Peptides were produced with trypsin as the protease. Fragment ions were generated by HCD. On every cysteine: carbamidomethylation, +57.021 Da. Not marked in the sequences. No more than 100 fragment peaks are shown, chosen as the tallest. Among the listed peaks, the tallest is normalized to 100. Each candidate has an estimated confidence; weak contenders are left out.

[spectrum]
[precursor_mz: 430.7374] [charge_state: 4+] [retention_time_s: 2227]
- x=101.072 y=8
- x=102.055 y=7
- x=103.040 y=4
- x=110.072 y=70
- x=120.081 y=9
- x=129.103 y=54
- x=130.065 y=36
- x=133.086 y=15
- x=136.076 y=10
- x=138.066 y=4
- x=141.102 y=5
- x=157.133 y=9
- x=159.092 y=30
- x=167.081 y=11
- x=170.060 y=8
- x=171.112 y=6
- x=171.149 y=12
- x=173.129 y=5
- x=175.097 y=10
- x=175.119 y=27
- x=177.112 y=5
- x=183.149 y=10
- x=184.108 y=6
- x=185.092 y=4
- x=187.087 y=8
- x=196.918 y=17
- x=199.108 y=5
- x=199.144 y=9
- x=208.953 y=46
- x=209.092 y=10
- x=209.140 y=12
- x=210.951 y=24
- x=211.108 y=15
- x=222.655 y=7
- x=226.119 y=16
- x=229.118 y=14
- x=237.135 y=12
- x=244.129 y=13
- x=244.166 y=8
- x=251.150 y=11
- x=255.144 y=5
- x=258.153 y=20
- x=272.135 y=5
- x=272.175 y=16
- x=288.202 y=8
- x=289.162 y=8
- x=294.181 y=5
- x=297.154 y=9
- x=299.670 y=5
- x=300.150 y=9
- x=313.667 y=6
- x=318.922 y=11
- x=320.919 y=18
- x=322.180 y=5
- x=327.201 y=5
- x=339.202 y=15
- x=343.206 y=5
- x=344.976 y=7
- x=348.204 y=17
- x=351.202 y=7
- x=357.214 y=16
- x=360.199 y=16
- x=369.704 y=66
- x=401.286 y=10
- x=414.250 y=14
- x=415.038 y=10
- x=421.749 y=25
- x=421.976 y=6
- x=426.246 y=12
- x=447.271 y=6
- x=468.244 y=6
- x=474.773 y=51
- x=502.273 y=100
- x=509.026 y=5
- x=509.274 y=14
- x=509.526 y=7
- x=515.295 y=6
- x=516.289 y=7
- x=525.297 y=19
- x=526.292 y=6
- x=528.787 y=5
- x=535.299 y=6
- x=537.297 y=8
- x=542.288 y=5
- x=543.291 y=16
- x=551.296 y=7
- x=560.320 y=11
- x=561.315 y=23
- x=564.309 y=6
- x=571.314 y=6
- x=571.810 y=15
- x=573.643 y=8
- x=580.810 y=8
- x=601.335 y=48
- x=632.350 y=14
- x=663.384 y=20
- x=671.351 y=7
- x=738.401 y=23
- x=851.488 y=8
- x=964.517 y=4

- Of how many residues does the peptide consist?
  15 amino acid residues.

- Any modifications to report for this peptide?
  The answer is no.

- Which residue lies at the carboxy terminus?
  Arginine (R).

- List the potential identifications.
  DKLWQTPLHVAAANR
Confidence in the match: very high

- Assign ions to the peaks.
  y(5) at 502.27; imm. H at 110.07; y(7)++ at 369.70; y(9)++ at 474.77; imm. W at 159.09; y(1) at 175.12; y(7) at 738.40; y(10)++ at 525.30; int. PLH at 348.20; b(4) at 543.29; b(2)-H2O at 226.12; y(3) at 360.20; b(3) at 357.21; b(3)-H2O at 339.20; b(2) at 244.13; y(8)++ at 426.25; int. HV at 237.14; int. HV-CO at 209.14; int. LH at 251.15; imm. Q at 101.07; y(11)-NH3++ at 580.81; y(2) at 289.16; y(8) at 851.49; b(9)-H2O++ at 551.30; b(5) at 671.35; y(10)-H2O++ at 516.29; int. VA at 171.11; int. PLHV at 447.27; a(4) at 515.30; int. TP at 199.11; y(2)-NH3 at 272.14; b(8)-H2O at 964.52

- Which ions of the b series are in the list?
  b2, b3, b4 and b5.